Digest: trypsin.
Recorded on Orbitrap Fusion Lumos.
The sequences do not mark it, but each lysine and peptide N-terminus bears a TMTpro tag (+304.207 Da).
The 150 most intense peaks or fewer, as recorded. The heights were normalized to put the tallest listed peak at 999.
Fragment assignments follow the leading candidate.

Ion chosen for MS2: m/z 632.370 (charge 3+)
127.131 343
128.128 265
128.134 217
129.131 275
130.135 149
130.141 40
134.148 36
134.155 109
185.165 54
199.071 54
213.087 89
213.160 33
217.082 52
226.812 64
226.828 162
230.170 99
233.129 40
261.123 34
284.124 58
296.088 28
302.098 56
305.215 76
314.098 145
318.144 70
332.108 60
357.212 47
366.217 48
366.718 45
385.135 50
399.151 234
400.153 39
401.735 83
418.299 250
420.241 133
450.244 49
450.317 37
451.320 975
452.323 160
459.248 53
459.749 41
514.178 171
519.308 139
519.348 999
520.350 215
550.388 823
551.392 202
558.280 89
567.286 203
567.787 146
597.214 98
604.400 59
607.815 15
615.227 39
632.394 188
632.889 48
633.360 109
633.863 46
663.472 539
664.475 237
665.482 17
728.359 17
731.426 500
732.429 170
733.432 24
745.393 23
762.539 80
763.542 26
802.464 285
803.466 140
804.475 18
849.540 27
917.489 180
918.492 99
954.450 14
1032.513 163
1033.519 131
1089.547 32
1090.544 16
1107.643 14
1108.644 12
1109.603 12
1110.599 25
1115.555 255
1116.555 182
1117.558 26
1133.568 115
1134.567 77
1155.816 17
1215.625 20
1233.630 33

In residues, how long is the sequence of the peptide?
12 residues.

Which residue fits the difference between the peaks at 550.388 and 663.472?
A difference of 113.084 is observed; it matches leucine or isoleucine (L/I), residue mass 113.084.

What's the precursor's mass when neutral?
1894.088 Da [(m/z − 1.00728) × 3].

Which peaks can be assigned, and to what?
519.35 is b2, 451.32 is y1, 550.39 is y2, 663.47 is y3, 731.43 is b4, 127.13 is tag reporter, 802.46 is b5, 129.13 is tag reporter, 128.13 is tag reporter, 1115.56 is b8-H2O, 418.30 is b1, 664.48 is y3 13C, 399.15 is int PDAD, 128.13 is tag reporter, 520.35 is b2 13C, 551.39 is y2 13C, 1116.56 is b8-H2O 13C, 917.49 is b6, 514.18 is int PDADD, 732.43 is b4 13C, 1032.51 is b7, 452.32 is y1 13C, 130.14 is tag reporter, 314.10 is int DDT-H2O, 803.47 is b5 13C, 1033.52 is b7 13C, 1133.57 is b8, 134.16 is tag reporter, 918.49 is b6 13C, 213.09 is int PD, 762.54 is y4, 1134.57 is b8 13C, 305.22 is whole tag, 332.11 is int DDT, 284.12 is int PDA, 302.10 is int DAD, 185.17 is int VL-CO, 199.07 is int DT-H2O, 217.08 is int DT, 130.14 is tag reporter, 615.23 is int PDADDT, 400.15 is int PDAD 13C, 134.15 is tag reporter, 213.16 is int VL, 763.54 is y4 13C, 1117.56 is b8-H2O 13C2, 733.43 is b4 13C2, 804.48 is b5 13C2, 665.48 is y3 13C2

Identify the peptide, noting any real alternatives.
LTPDADDTVLVK (prob. 99%)

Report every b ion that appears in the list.
b1, b2, b4, b5, b6, b7 and b8.

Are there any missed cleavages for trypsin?
No.